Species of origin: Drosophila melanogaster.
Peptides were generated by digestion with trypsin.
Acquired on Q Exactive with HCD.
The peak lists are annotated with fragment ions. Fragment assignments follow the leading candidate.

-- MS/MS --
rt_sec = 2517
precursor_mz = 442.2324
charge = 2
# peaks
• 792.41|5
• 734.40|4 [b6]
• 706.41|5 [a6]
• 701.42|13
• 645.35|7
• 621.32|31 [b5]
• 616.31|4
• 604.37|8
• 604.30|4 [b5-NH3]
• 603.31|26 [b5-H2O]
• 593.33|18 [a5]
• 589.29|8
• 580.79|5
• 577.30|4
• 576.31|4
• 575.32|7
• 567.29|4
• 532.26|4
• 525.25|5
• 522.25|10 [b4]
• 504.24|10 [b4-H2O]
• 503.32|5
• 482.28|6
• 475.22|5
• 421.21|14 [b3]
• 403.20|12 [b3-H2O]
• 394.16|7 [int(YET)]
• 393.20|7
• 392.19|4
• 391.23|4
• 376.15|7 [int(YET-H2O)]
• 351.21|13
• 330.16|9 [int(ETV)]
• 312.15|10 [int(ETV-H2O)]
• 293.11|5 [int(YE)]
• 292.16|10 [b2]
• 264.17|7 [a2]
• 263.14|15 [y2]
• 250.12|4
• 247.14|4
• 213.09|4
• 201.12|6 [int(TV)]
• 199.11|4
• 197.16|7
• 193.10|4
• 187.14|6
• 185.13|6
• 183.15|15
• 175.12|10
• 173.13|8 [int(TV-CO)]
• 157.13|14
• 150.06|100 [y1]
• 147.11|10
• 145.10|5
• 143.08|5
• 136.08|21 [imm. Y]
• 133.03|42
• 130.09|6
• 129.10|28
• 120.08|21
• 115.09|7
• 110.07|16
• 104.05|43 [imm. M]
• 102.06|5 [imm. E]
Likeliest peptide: KYETVIM (confident)
Modifications: none
Elemental formula: C40H66N8O12S
Theoretical neutral mass: 882.4521 Da
Intensity explained: 54%
Cleavages seen: 5 of 6
Protein match: FACT complex subunit spt16 (dre4, Q8IRG6)
Taxon: Drosophila melanogaster
Observed mass: 882.450 Da
Order taken from the database: K1-Y2